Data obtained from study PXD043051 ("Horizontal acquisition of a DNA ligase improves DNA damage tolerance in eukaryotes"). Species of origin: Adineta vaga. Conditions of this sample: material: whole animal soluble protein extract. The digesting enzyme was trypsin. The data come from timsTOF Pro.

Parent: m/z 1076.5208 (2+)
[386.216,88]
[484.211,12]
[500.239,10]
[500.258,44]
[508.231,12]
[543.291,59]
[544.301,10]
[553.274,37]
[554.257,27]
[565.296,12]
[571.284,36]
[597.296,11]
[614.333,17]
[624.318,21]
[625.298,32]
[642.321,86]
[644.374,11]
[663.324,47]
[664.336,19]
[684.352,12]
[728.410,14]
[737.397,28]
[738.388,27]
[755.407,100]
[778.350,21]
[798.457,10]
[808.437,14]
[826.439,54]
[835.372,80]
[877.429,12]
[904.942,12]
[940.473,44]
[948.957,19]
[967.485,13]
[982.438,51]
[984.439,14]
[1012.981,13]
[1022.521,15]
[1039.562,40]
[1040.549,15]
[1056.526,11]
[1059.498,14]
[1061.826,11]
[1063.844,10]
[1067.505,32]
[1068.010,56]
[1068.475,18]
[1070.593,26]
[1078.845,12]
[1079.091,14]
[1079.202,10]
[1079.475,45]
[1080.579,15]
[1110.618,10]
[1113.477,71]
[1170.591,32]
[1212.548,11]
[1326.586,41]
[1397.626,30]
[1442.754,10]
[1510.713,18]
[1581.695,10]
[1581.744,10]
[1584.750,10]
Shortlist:
1) AGQSGGLALANVMFGDYNPGGR 0.50
2) AGQSGGLAIANVMFGDYNPGGR 0.50
Measured neutral mass: 2151.027 Da
Marked peaks, assuming the first:
  386.216 y4
  500.258 y5
  543.291 a7
  553.274 b7-18
  554.257 b7-17
  571.284 b7
  624.318 b8-18
  625.298 b8-17
  642.321 b8
  663.324 y6
  737.397 b9-18
  738.388 b9-17
  755.407 b9
  778.350 y7
  808.437 b10-18
  826.439 b10
  835.372 y8
  904.942 y18^2
  940.473 b11
  982.438 y9
  1022.521 b12-17
  1039.562 b12
  1067.505 precursor-18^2
  1068.010 precursor-17^2
  1113.477 y10
  1170.591 b13
  1212.548 y11
  1326.586 y12
  1397.626 y13
  1510.713 y14
  1581.744 y15